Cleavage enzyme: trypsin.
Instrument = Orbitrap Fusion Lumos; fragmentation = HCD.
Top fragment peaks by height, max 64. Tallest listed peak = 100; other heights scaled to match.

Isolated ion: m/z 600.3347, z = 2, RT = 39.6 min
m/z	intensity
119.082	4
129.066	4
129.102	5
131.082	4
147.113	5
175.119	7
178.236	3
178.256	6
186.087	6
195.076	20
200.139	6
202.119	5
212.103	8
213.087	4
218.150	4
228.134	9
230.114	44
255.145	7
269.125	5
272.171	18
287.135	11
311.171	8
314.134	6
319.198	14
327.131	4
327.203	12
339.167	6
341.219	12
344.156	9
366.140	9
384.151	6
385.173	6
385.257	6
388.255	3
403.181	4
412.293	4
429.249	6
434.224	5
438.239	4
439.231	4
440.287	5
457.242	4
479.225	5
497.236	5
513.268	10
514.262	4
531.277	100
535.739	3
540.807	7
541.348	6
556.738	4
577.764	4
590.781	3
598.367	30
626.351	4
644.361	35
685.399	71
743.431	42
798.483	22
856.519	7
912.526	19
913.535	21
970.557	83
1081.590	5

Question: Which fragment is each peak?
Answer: 129.10 -> y1-H2O, 147.11 -> y1, 200.14 -> y2-H2O, 202.12 -> a2, 212.10 -> b2-H2O, 213.09 -> b2-NH3, 218.15 -> y2, 228.13 -> GGI internal, 230.11 -> b2, 269.13 -> b3-H2O, 287.14 -> b3, 314.13 -> PDT internal, 319.20 -> y3, 327.13 -> b4-NH3, 327.20 -> GGIV internal, 344.16 -> b4, 385.17 -> PDTA internal, 429.25 -> a5, 434.22 -> y4, 439.23 -> b5-H2O, 457.24 -> b5, 513.27 -> y5-H2O, 531.28 -> y5, 540.81 -> y11-H2O++, 626.35 -> y6-H2O, 644.36 -> y6, 743.43 -> y7, 856.52 -> y8, 913.54 -> y9, 970.56 -> y10, 1081.59 -> y11-NH3

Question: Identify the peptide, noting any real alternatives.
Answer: TQGGIVLPDTAK - firm
Probably mixed in: GAGTNLSGGVIPR (2+), giving 129.07 -> b2, 175.12 -> y1, 186.09 -> b3, 272.17 -> y2, 385.26 -> y3, 514.26 -> b6, 541.35 -> y5, 598.37 -> y6, 685.40 -> y7, 798.48 -> y8, 912.53 -> y9